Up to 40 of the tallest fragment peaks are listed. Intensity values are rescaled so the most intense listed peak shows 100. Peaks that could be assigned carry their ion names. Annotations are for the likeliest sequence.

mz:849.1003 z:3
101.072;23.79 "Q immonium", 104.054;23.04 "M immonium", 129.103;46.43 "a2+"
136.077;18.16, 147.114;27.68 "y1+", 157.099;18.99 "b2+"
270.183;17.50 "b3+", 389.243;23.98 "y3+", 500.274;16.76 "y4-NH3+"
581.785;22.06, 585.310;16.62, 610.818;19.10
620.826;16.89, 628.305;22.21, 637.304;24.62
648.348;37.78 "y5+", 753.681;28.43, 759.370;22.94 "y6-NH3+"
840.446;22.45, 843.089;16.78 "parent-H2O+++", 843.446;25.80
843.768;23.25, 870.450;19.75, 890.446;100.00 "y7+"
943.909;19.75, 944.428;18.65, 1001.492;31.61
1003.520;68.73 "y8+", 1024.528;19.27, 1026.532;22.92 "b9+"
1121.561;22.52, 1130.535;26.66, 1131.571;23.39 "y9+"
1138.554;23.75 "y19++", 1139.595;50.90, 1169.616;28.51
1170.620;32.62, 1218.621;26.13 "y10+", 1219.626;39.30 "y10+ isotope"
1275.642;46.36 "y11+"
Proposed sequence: VGLPWEKDTLMGSQINQMQLEK (0.99)
Formula: C111H181N29O35S2; Mass error: +2.9 ppm; Matched intensity: 55%; Bond coverage: 11 of 21; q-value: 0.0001; Protein match: Aldehyde dehydrogenase B (DEACI_0771, A0A8S0WW96); Protein positions: 315-336; Order taken from the database: V1-G2, P4-T9, L10-M11, N16-Q17, M18-Q19, L20-E21

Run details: Taxon: Acididesulfobacillus acetoxydans. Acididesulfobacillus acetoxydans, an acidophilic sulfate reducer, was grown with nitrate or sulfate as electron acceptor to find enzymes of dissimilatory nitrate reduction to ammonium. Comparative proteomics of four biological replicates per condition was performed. The sample: strain: DSM 29876; material: cells; medium: anoxic basal medium with glycerol and yeast extract; time: mid-exponential phase; treatment: sulfate as electron acceptor (20 mM sulfate). Protein digestion was performed with trypsin. MS instrument: Orbitrap Exploris 480 | fragmentation: HCD.